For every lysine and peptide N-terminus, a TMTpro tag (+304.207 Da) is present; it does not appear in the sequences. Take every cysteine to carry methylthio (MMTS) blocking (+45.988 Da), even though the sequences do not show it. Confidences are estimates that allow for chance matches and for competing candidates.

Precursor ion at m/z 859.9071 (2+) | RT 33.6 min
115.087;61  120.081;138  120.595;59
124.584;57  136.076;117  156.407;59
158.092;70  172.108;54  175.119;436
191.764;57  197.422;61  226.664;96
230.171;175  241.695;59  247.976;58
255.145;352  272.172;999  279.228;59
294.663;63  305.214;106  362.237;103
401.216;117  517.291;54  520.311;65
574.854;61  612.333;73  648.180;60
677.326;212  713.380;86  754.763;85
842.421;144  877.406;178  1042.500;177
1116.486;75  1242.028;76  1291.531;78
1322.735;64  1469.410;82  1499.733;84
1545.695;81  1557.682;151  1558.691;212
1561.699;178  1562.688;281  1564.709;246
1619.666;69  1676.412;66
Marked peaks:
175.119: y1
272.172: y2
401.216: y3
677.326: y5
877.406: y7
362.237: b1
612.333: b3
713.380: b4
842.421: b5
1042.500: b7
158.092: y1-NH3
255.145: y2-NH3
120.081: Imm-F
136.076: Imm-Y
305.214: tag ion
Peptide candidates:
- GYSTEAEFEEPR	99%
Formula: C69[13C]7H112N16[15N]2O27
Calculated monoisotopic mass: 1717.8120 Da
Precursor error: -7.2 ppm
Bonds covered: 8 of 11
From protein: Alpha-2-macroglobulin receptor-associated protein (LRPAP1, P30533)
Protein positions: 245-256
Organism: Homo sapiens
Termini: one end was not made by the enzyme
Stretches of unproven order: Y2-S3, A6-E7, F8-E9

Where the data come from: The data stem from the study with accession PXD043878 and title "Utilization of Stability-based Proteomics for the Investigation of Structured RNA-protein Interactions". The sample was sourced from Homo sapiens. Sample conditions: strain: LNCaP; material: nuclear lysate. Enzyme used for proteolysis: trypsin. Recorded with HCD fragmentation (instrument: Orbitrap Exploris 480).